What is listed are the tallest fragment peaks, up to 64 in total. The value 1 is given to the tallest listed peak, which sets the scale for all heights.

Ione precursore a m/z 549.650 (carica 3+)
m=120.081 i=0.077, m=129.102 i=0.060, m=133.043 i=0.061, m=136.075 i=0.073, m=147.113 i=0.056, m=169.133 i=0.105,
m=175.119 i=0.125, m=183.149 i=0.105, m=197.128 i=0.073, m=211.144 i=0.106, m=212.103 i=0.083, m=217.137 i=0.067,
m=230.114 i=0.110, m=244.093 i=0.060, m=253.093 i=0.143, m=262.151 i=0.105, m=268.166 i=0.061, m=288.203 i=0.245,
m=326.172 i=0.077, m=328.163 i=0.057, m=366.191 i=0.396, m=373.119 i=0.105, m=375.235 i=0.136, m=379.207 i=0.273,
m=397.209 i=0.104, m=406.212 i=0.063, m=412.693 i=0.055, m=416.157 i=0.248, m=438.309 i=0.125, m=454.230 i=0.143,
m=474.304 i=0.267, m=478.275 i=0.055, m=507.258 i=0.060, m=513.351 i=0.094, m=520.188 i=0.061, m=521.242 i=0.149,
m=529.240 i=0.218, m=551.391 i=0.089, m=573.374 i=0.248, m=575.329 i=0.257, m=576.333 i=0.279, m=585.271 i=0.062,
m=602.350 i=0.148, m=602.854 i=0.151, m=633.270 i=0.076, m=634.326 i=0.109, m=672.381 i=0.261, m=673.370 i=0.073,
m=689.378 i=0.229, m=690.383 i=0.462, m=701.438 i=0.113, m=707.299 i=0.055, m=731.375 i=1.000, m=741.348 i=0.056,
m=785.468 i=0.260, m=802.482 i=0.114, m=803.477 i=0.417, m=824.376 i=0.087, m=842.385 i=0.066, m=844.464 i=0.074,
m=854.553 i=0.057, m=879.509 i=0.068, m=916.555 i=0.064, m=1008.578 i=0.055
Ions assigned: 731.375 y6, 690.383 b6, 803.477 b7, 366.191 y6++, 379.207 b3, 672.381 b6-H2O, 785.468 b7-H2O, 521.242 y4, 454.230 internal PIDQ, 634.326 y5, 326.172 internal PID, 844.464 y7, 673.370 b6-NH3, 916.555 b8, 406.212 y3, 585.271 internal PIDQM, 129.102 y1-H2O, 147.113 y1
Match: LQHPLTILPIDQMK (0.99)
Molecular formula: C75H127N19O20S; Calculated mass: 1645.9225 Da; Protein match: Protein sprouty homolog 4 (Spry4, Q9WTP2); Species: Mus musculus; Observed mass: 1645.928 Da; Stretches of unproven order: L1-H3, P4-T6, Q12-M13
Further peaks fit a co-eluting peptide: DHYIPNTLNPVFGR, 3+, precursor 548.28. Ions: 175.119 y1, 253.093 b2, 416.157 b3, 478.275 y4, 529.240 b4, 575.329 y5

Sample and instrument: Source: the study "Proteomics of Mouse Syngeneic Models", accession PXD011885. Sample organism: Mus musculus. Sample conditions: strain: CT26; tumor type: colorectal cancer; extract: membrane-enriched fraction. Enzymatic digestion was performed using trypsin. How were the spectra acquired? On Q Exactive, using HCD.